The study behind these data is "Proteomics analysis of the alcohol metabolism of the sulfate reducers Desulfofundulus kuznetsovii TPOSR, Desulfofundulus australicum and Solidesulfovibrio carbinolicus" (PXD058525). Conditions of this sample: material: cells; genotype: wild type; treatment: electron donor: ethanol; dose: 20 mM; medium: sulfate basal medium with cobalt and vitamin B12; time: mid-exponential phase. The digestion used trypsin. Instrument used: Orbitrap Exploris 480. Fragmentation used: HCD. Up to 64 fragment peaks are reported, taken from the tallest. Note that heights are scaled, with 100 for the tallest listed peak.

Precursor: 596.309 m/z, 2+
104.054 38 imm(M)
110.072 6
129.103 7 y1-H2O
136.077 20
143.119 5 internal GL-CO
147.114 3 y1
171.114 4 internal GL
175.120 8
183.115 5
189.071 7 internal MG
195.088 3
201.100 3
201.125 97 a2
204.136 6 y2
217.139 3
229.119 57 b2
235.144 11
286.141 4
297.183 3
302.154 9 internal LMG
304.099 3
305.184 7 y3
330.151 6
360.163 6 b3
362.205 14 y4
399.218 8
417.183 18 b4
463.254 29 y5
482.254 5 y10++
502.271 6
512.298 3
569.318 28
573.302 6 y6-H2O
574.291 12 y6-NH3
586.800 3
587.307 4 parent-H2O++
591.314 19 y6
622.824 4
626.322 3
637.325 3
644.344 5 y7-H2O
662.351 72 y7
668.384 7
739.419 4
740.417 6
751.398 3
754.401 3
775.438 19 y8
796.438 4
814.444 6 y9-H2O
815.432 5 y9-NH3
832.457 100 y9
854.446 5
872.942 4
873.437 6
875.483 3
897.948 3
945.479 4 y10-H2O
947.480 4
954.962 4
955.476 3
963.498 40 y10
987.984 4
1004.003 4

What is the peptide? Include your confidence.
- DLMGLAQTGTGK (0.99)

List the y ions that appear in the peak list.
y1, y2, y3, y4, y5, y6, y7, y8, y9 and y10.

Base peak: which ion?
The peak at m/z 832.457 belongs to y9, i.e. the last 9 residues (GLAQTGTGK), charge 1+.

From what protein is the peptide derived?
DEAD-box ATP-dependent RNA helicase RhpA (C3Y92_01245, A0A4P6HG71, Solidesulfovibrio carbinolicus), residues 40 to 51.